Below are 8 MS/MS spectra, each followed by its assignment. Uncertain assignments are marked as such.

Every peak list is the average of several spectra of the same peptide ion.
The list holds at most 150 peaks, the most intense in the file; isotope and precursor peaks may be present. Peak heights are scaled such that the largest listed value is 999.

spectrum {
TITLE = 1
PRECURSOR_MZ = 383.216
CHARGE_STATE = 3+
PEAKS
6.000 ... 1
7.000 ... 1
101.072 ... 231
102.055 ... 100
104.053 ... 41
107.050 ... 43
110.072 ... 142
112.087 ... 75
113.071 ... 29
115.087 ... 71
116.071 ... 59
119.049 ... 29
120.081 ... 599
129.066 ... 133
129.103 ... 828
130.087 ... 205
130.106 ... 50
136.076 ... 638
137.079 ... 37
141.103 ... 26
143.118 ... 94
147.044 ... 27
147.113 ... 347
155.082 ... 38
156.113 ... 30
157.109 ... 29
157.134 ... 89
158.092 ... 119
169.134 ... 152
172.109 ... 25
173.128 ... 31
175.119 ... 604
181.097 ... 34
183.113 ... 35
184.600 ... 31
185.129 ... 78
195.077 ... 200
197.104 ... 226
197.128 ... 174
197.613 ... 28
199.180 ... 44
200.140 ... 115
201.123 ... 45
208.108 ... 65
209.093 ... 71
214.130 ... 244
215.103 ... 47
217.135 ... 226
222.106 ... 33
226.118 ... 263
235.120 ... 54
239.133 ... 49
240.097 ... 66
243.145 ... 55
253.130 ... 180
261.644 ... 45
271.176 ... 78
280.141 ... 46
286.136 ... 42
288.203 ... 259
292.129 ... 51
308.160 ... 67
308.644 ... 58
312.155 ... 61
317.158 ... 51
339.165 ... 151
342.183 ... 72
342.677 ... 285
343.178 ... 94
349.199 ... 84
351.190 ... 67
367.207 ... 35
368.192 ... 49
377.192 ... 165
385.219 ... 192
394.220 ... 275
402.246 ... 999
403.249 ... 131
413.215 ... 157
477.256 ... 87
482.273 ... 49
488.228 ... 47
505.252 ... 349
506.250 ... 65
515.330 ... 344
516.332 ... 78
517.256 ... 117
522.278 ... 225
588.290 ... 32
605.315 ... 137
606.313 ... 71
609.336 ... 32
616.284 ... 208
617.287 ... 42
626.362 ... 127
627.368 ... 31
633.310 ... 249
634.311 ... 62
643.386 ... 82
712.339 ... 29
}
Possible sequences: {"GRYQQINLR": 0.99}
Fragment matches: 101.072 -> Q immonium; 112.087 -> R-NH3 immonium; 136.076 -> Y immonium; 137.079 -> Y immonium 13C; 157.109 -> y1-H2O; 158.092 -> y1-NH3; 175.119 -> y1; 197.104 -> b2-NH3; 214.130 -> b2; 253.130 -> b4²⁺; 271.176 -> y2-NH3; 288.203 -> y2; 292.129 -> internal YQ; 308.644 -> b5-NH3²⁺; 317.158 -> b5²⁺; 349.199 -> a3; 377.192 -> b3; 385.219 -> y3-NH3; 402.246 -> y3; 403.249 -> y3 13C; 477.256 -> a4; 488.228 -> b4-NH3; 505.252 -> b4; 506.250 -> b4 13C; 515.330 -> y4; 516.332 -> y4 13C; 605.315 -> a5; 606.313 -> a5 13C; 616.284 -> b5-NH3; 617.287 -> b5-NH3 13C; 626.362 -> y5-NH3; 627.368 -> y5-NH3 13C; 633.310 -> b5; 634.311 -> b5 13C; 643.386 -> y5

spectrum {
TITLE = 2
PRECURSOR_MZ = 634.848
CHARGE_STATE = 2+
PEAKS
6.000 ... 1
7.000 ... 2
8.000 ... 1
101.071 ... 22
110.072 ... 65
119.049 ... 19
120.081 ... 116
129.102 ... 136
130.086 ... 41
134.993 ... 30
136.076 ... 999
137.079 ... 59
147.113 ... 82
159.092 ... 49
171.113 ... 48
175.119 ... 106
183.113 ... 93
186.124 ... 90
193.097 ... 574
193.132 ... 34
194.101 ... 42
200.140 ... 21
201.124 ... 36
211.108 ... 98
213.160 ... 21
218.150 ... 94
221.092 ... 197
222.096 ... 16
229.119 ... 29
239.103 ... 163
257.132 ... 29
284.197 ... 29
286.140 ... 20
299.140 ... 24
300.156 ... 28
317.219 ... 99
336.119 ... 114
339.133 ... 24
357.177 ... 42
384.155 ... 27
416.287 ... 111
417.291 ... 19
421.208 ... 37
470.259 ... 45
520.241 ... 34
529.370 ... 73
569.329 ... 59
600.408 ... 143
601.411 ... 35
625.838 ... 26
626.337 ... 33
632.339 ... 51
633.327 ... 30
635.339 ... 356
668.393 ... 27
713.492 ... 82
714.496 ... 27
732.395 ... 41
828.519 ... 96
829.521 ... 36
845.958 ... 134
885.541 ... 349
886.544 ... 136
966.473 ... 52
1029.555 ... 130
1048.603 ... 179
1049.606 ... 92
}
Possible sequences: {"GYYGDLAIVVAK": 0.99}
Fragment matches: 129.102 -> y1-H2O; 130.086 -> y1-NH3; 136.076 -> Y immonium; 137.079 -> Y immonium 13C; 147.113 -> y1; 171.113 -> internal VA; 193.097 -> a2; 194.101 -> a2 13C; 200.140 -> y2-H2O; 201.124 -> y2-NH3; 213.160 -> internal IV; 218.150 -> y2; 221.092 -> b2; 222.096 -> b2 13C; 229.119 -> internal DL; 284.197 -> internal AIV; 286.140 -> internal GDL; 300.156 -> internal DLA; 317.219 -> y3; 336.119 -> internal YGD; 357.177 -> internal GDLA; 384.155 -> b3; 416.287 -> y4; 417.291 -> y4 13C; 529.370 -> y5; 600.408 -> y6; 601.411 -> y6 13C; 625.838 -> precursor-H2O²⁺; 626.337 -> precursor-NH3²⁺; 713.492 -> y7; 714.496 -> y7 13C; 828.519 -> y8; 829.521 -> y8 13C; 885.541 -> y9; 886.544 -> y9 13C; 1048.603 -> y10; 1049.606 -> y10 13C

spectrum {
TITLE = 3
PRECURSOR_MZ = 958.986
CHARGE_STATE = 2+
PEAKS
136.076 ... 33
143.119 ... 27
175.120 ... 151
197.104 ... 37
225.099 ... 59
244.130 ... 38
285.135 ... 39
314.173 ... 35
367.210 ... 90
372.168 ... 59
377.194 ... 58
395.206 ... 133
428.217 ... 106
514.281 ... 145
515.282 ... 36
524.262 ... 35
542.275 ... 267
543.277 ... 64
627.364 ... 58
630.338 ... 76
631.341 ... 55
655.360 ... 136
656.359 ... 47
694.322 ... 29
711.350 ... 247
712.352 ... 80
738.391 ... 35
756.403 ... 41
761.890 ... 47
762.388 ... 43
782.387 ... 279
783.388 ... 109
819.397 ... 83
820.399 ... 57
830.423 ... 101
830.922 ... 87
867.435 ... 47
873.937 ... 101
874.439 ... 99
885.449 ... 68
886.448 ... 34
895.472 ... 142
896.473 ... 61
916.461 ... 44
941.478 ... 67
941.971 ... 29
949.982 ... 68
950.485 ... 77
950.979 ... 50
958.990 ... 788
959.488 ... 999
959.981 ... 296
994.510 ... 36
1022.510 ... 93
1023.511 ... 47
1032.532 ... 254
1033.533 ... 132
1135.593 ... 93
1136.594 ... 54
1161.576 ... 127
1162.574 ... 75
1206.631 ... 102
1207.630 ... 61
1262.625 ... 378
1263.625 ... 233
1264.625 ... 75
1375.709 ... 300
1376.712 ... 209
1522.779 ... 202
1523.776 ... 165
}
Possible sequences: {"GISHFITEHIAPFYER": 0.99}
Fragment matches: 136.076 -> Y immonium; 143.119 -> a2; 175.120 -> y1; 197.104 -> internal SH-CO; 225.099 -> internal SH; 285.135 -> internal HF; 367.210 -> a4; 372.168 -> internal SHF; 377.194 -> b4-H2O; 395.206 -> b4; 514.281 -> a5; 515.282 -> a5 13C; 524.262 -> b5-H2O; 542.275 -> b5; 543.277 -> b5 13C; 627.364 -> a6; 655.360 -> b6; 656.359 -> b6 13C; 694.322 -> y5-NH3; 711.350 -> y5; 712.352 -> y5 13C; 738.391 -> b7-H2O; 756.403 -> b7; 761.890 -> y12²⁺; 762.388 -> y12²⁺ 13C; 782.387 -> y6; 783.388 -> y6 13C; 830.423 -> y13²⁺; 830.922 -> y13²⁺ 13C; 867.435 -> b8-H2O; 873.937 -> y14²⁺; 874.439 -> y14²⁺ 13C; 885.449 -> b8; 886.448 -> b8 13C; 895.472 -> y7; 896.473 -> y7 13C; 949.982 -> precursor-H2O²⁺; 950.485 -> precursor-H2O²⁺ 13C; 950.979 -> precursor-H2O²⁺ 13C2; 958.990 -> precursor²⁺; 959.488 -> precursor²⁺ 13C; 959.981 -> precursor²⁺ 13C2; 994.510 -> a9; 1022.510 -> b9; 1023.511 -> b9 13C; 1032.532 -> y8; 1033.533 -> y8 13C; 1135.593 -> b10; 1136.594 -> b10 13C; 1161.576 -> y9; 1162.574 -> y9 13C; 1206.631 -> b11; 1207.630 -> b11 13C; 1262.625 -> y10; 1263.625 -> y10 13C; 1264.625 -> y10 13C2; 1375.709 -> y11; 1376.712 -> y11 13C; 1522.779 -> y12; 1523.776 -> y12 13C

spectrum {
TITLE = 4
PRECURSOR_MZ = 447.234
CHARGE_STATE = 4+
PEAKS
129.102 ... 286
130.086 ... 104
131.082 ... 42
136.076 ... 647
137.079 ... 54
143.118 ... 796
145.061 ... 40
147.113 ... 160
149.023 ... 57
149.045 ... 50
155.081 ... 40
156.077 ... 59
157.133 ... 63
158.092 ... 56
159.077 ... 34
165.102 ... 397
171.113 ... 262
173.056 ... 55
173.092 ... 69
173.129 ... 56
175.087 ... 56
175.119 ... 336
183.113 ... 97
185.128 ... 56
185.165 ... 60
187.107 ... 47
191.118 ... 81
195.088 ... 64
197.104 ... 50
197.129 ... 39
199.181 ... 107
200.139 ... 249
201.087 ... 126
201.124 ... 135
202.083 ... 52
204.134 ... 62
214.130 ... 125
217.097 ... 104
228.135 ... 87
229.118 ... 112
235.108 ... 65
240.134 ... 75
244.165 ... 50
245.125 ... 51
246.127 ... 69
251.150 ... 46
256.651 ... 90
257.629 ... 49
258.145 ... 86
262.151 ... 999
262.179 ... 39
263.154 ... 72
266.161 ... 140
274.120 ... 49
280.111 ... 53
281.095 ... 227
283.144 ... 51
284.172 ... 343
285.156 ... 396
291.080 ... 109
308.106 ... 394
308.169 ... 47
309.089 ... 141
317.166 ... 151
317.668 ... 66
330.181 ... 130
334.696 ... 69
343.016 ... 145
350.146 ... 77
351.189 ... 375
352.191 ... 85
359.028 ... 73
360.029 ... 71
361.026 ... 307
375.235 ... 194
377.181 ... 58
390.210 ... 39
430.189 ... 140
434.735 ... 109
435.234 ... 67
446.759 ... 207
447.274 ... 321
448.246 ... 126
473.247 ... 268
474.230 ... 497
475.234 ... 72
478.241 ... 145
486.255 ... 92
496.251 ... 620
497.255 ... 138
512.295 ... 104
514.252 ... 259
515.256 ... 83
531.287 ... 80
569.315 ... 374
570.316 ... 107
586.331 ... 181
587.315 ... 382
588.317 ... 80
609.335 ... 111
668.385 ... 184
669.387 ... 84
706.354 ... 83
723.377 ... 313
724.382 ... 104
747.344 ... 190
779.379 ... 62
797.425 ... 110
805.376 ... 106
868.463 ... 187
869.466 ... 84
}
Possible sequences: {"GRHYFSGIAEVGHISR": 0.99}
Fragment matches: 136.076 -> Y immonium; 137.079 -> Y immonium 13C; 158.092 -> y1-NH3; 175.119 -> y1; 197.104 -> b2-NH3; 214.130 -> b2; 240.134 -> internal SGI-H2O; 245.125 -> y2-NH3; 256.651 -> y4²⁺; 257.629 -> b4²⁺; 258.145 -> internal SGI; 262.151 -> y2; 263.154 -> y2 13C; 308.169 -> internal GHI; 334.696 -> y6²⁺; 351.189 -> b3; 352.191 -> b3 13C; 375.235 -> y3; 390.210 -> y7-H2O²⁺; 434.735 -> y8²⁺; 435.234 -> y8²⁺ 13C; 486.255 -> a4; 512.295 -> y4; 514.252 -> b4; 515.256 -> b4 13C; 569.315 -> y5; 570.316 -> y5 13C; 668.385 -> y6; 669.387 -> y6 13C; 706.354 -> b13²⁺; 797.425 -> y7; 805.376 -> b7; 868.463 -> y8; 869.466 -> y8 13C

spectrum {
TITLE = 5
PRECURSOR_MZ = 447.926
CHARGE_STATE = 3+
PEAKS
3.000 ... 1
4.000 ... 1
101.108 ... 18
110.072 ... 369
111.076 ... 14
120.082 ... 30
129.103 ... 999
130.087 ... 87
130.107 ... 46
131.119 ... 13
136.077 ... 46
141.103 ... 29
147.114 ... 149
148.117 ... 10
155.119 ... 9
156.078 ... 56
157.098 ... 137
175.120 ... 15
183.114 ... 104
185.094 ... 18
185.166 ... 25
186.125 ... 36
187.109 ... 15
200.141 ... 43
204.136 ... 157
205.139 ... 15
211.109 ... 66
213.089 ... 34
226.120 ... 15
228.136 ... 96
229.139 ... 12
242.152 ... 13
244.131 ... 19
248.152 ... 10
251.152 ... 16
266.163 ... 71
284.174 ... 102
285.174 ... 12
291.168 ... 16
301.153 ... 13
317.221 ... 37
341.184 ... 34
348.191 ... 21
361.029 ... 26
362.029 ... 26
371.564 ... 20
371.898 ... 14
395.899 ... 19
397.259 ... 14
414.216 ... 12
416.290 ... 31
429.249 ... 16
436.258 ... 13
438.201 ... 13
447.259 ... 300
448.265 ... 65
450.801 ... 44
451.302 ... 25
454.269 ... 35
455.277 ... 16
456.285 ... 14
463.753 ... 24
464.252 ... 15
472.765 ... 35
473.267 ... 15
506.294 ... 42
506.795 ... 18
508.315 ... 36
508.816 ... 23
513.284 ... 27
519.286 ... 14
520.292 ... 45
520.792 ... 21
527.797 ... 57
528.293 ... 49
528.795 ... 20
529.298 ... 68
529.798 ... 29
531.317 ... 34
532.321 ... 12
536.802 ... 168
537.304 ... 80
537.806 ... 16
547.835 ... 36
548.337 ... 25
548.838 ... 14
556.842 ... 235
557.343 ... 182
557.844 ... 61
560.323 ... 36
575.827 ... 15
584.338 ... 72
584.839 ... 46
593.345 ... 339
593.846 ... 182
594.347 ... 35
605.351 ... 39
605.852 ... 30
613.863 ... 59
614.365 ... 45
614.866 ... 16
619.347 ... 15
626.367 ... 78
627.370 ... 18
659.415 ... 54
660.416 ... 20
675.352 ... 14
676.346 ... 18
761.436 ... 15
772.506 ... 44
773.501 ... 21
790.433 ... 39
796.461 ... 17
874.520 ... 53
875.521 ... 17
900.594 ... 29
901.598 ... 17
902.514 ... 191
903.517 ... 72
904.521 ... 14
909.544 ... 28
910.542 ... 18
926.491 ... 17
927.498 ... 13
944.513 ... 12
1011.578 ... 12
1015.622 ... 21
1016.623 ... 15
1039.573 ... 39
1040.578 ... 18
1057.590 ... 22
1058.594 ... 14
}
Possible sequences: {"GVIQRLDYLHK": 0.99}
Fragment matches: 101.108 -> K immonium; 110.072 -> H immonium; 111.076 -> H immonium 13C; 129.103 -> a2; 130.087 -> y1-NH3; 130.107 -> a2 13C; 136.077 -> Y immonium; 147.114 -> y1; 148.117 -> y1 13C; 157.098 -> b2; 242.152 -> internal IQ; 251.152 -> internal LH; 266.163 -> y2-H2O; 284.174 -> y2; 285.174 -> internal QR; 395.899 -> y9³⁺; 397.259 -> y3; 414.216 -> internal YLH; 513.284 -> internal QRLD; 527.797 -> y8-H2O²⁺; 528.293 -> y8-H2O²⁺ 13C; 528.795 -> y8-H2O²⁺ 13C2; 536.802 -> y8²⁺; 537.304 -> y8²⁺ 13C; 537.806 -> y8²⁺ 13C2; 560.323 -> y4; 584.338 -> y9-H2O²⁺; 584.839 -> y9-H2O²⁺ 13C; 593.345 -> y9²⁺; 593.846 -> y9²⁺ 13C; 594.347 -> y9²⁺ 13C2; 675.352 -> y5

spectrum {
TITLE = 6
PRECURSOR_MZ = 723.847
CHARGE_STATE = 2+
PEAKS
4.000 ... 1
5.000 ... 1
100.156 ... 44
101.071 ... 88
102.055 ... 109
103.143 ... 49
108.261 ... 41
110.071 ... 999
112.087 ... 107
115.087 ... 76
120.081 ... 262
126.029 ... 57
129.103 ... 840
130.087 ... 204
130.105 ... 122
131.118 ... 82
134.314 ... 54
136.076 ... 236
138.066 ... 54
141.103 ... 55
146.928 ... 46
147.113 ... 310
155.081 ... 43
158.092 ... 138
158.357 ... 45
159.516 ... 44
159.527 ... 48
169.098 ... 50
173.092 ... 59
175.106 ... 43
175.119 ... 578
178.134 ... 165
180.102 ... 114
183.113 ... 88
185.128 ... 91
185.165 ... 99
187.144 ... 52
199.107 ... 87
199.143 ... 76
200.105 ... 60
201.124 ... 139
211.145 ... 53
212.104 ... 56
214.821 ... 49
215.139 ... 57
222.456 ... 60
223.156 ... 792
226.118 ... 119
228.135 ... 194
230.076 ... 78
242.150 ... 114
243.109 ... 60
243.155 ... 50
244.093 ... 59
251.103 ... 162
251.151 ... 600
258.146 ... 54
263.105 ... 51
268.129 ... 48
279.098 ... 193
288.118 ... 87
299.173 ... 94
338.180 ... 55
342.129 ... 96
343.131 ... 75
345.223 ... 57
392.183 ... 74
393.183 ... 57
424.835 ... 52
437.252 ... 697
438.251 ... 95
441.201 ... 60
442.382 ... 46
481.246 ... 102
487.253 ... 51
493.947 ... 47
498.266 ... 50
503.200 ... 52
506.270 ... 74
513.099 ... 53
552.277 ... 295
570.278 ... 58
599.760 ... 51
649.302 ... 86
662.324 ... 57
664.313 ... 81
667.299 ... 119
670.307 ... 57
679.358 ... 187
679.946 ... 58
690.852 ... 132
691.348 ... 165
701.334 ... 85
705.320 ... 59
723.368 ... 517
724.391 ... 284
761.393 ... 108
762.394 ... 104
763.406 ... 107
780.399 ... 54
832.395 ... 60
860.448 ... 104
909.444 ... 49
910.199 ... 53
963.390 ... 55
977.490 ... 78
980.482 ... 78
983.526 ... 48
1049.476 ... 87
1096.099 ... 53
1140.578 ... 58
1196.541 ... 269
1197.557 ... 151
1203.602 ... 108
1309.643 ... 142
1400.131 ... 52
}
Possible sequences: {"HLSEAEIDN[Deamidated]YVR": 0.99}
Fragment matches: 102.055 -> E immonium; 110.071 -> H immonium; 112.087 -> R-NH3 immonium; 136.076 -> Y immonium; 158.092 -> y1-NH3; 175.119 -> y1; 223.156 -> a2; 251.151 -> b2; 288.118 -> internal SEA; 338.180 -> b3; 437.252 -> y3; 438.251 -> y3 13C; 552.277 -> y4; 649.302 -> b6-H2O; 667.299 -> b6; 780.399 -> b7; 909.444 -> y7; 980.482 -> y8; 1196.541 -> y10; 1197.557 -> y10 13C; 1309.643 -> y11

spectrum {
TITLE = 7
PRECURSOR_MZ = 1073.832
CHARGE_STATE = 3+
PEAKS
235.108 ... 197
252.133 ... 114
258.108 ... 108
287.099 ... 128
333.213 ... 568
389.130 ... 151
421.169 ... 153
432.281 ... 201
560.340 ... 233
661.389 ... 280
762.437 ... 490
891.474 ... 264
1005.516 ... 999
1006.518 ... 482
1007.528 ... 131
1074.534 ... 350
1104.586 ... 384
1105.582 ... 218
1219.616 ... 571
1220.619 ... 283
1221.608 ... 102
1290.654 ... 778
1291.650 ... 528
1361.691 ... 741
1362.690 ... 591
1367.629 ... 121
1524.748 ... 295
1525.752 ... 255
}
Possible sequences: {"GNDTDTYALKDTN[Deamidated]GN[Deamidated]LYAADVNETTGAVSVK": 0.50, "GN[Deamidated]DTDTYALKDTN[Deamidated]GNLYAADVNETTGAVSVK": 0.35, "other": 0.15}
These differ only in where the modification sits.
Fragment matches (first sequence): 235.108 -> internal YA; 258.108 -> internal AAD; 287.099 -> b3; 333.213 -> y3; 389.130 -> internal DTN[Deamidated]G; 421.169 -> internal YAAD; 432.281 -> y4; 560.340 -> y6; 661.389 -> y7; 762.437 -> y8; 891.474 -> y9; 1005.516 -> y10; 1006.518 -> y10 13C; 1007.528 -> y10 13C2; 1104.586 -> y11; 1105.582 -> y11 13C; 1219.616 -> y12; 1220.619 -> y12 13C; 1221.608 -> y12 13C2; 1290.654 -> y13; 1291.650 -> y13 13C; 1361.691 -> y14; 1362.690 -> y14 13C; 1524.748 -> y15; 1525.752 -> y15 13C

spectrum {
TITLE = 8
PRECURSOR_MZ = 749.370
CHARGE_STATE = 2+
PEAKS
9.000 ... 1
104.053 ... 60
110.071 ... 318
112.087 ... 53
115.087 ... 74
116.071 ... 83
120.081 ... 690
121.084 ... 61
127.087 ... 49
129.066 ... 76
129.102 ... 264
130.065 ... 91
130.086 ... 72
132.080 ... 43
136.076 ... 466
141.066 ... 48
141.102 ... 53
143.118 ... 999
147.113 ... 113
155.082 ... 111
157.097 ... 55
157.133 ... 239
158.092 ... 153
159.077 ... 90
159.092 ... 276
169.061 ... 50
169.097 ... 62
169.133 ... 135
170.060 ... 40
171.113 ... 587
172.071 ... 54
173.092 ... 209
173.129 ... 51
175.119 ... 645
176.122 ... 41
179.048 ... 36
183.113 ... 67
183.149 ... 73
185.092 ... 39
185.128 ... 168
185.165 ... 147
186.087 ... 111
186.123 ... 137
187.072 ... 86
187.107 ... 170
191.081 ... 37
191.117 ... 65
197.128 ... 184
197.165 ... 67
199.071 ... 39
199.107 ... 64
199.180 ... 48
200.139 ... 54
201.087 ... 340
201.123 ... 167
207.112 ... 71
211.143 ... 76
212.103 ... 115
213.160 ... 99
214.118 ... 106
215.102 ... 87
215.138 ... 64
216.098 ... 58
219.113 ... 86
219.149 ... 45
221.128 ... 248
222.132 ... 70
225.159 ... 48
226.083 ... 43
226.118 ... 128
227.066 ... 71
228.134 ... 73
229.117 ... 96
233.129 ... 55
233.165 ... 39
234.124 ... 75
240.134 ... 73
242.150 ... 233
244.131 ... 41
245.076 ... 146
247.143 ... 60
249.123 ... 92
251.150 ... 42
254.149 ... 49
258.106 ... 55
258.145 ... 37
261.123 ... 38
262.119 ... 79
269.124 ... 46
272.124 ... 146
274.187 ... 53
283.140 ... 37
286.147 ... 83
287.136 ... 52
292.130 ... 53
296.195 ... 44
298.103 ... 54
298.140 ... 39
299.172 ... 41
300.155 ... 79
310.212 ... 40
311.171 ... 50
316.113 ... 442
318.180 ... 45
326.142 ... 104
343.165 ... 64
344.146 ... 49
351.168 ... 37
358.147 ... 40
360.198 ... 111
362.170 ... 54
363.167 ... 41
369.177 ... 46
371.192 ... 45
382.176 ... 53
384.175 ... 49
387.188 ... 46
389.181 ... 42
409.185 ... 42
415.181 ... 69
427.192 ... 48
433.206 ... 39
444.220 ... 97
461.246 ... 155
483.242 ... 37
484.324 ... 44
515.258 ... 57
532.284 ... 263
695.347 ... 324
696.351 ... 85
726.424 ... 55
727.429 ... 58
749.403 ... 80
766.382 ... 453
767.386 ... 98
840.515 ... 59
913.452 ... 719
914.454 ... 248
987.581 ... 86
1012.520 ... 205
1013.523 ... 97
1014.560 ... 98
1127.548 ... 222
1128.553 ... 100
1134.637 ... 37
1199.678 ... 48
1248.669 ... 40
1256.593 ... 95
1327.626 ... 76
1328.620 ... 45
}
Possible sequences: {"GIAEDVFAYATGQR": 0.99}
Fragment matches: 112.087 -> R-NH3 immonium; 120.081 -> F immonium; 121.084 -> F immonium 13C; 136.076 -> Y immonium; 141.066 -> internal TG-H2O; 143.118 -> a2; 155.082 -> internal AT-H2O; 157.133 -> internal IA-CO; 158.092 -> y1-NH3; 159.077 -> internal TG; 171.113 -> b2; 173.092 -> internal AT; 175.119 -> y1; 176.122 -> y1 13C; 185.128 -> internal IA; 186.087 -> internal GQ; 187.107 -> internal DV-CO; 191.117 -> internal FA-CO; 201.087 -> internal AE; 215.102 -> internal DV; 219.113 -> internal FA; 219.149 -> internal VF-CO; 227.066 -> internal ED-H2O; 242.150 -> b3; 245.076 -> internal ED; 247.143 -> internal VF; 269.124 -> internal TGQ-H2O; 287.136 -> internal TGQ; 298.103 -> internal AED-H2O; 316.113 -> internal AED; 318.180 -> internal VFA; 344.146 -> internal EDV; 360.198 -> y3; 362.170 -> internal DVF; 371.192 -> b4; 382.176 -> internal FAY; 415.181 -> internal AEDV; 433.206 -> internal DVFA; 444.220 -> y4-NH3; 461.246 -> y4; 515.258 -> y5-NH3; 532.284 -> y5; 695.347 -> y6; 696.351 -> y6 13C; 766.382 -> y7; 767.386 -> y7 13C; 913.452 -> y8; 914.454 -> y8 13C; 1012.520 -> y9; 1013.523 -> y9 13C; 1127.548 -> y10; 1128.553 -> y10 13C; 1256.593 -> y11; 1327.626 -> y12; 1328.620 -> y12 13C

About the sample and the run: The material is from Escherichia coli. MS/MS fragmentation: HCD.